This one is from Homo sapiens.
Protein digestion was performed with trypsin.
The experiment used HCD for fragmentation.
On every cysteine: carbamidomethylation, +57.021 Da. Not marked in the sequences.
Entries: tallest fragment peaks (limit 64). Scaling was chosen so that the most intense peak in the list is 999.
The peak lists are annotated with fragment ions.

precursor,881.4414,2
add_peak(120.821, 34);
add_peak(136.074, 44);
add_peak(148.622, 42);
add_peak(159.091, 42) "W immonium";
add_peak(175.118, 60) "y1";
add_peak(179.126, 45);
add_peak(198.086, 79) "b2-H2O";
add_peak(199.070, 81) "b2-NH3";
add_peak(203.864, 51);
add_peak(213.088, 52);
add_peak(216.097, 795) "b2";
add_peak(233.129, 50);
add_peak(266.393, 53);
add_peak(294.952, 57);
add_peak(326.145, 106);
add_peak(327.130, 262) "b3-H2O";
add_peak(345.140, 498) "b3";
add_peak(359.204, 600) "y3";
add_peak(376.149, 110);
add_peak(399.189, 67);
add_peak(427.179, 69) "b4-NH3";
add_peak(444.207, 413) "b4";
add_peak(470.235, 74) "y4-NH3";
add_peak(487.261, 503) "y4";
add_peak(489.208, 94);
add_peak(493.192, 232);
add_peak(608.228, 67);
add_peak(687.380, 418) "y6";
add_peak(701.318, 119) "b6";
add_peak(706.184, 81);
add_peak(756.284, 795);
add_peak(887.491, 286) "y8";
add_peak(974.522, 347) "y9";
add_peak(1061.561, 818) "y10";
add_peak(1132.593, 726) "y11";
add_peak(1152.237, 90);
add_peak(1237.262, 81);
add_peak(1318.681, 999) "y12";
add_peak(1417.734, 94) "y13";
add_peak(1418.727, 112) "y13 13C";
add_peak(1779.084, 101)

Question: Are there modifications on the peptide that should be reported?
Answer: No, none to report.

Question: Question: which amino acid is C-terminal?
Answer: Arginine (R).

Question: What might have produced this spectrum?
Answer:
#1 NTEVWASSTVTVQPSR: secure

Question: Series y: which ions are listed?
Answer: y1, y3, y4, y6, y8, y9, y10, y11, y12 and y13.